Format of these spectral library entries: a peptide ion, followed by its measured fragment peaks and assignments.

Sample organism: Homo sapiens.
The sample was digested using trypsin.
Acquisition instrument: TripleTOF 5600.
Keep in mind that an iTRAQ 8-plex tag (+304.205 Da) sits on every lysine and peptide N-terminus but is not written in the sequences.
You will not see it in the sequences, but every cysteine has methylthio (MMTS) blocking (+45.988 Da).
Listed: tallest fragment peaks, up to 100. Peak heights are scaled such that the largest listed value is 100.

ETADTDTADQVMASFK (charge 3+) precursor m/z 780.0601
143.103 28
145.105 30
159.074 12 int(AS)
187.072 25 int(AD)
199.070 19 int(DT-18)
201.182 45
203.125 14
203.191 16
205.192 19
217.078 14 int(DT)
219.194 50
221.109 12
221.196 13
233.130 14
244.096 35
288.118 12 int(TAD)
298.146 12
305.210 14 intact tag
314.100 9
343.166 12
352.191 9
388.279 14
433.251 12
434.253 44 b1
451.315 100 y1
496.748 11
510.732 9
535.296 28 b2
537.256 10
546.258 21
598.391 49 y2
603.789 14
606.331 28 b3
685.413 82 y3
721.363 42 b4
726.365 14
756.458 60 y4
822.425 19 b5
886.476 12
887.479 87 y5
919.429 9 b6-18
936.424 9
937.447 57 b6
938.507 7
986.549 9 y6
1019.528 7
1020.477 21 b7-18
1020.547 2
1021.500 5
1038.481 26
1038.496 23 b7
1091.524 14 b8-18
1108.541 5
1109.506 21 b8
1223.537 5
1224.554 19 b9
1253.595 5
1351.680 5
1352.605 7 b10
1352.734 5
1414.664 5
1451.655 5 b11
1557.884 10
1582.754 2
1582.815 2
1590.926 2
Confidence in the match: 0.99

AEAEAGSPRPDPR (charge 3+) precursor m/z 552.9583
112.087 5 immonium R-17
140.082 5
143.099 3
147.108 2
157.109 4 y1-18
158.089 5 y1-17
161.110 2
163.095 2
175.120 29 y1
201.086 2 int(EA)
201.181 8
203.184 3
213.125 3
219.192 4
237.139 4
254.164 8 y2-18
255.146 6 y2-17
272.171 100 y2
304.229 3
305.213 3 intact tag
324.185 1
352.169 1
375.251 2
376.245 10 b1
377.238 2
449.213 2
466.258 2
477.284 2
505.292 5 b2
576.336 2 b3
610.311 2
681.332 8
705.344 1
705.391 1
809.420 2
810.378 2
881.394 4
881.469 2 y8
892.441 2
902.464 1 b7-18
920.464 2 b7
992.434 1
1009.495 5
1010.444 3
1010.540 1
1063.464 1
1081.490 12
1165.512 1
1167.488 2
1173.603 1 b9
1241.568 1
1243.578 2
1385.711 18 b11
Confidence in the match: 0.99